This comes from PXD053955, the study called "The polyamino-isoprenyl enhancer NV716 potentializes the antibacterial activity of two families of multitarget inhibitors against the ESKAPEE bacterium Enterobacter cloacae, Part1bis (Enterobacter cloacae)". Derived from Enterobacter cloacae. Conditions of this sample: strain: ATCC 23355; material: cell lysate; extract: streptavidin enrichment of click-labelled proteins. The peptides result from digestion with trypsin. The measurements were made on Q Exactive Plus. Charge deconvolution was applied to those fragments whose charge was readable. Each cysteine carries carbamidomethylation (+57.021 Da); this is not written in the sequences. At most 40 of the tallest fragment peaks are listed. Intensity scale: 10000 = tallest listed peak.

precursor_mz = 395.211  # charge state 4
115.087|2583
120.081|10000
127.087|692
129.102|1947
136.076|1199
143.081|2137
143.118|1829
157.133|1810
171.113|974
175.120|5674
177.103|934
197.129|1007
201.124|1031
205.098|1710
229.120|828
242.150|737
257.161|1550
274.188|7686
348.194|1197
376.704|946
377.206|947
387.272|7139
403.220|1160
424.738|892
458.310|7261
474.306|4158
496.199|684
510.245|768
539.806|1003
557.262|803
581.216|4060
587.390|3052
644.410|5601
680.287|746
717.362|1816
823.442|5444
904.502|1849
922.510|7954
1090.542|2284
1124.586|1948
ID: unassigned
Observed mass: 1576.815 Da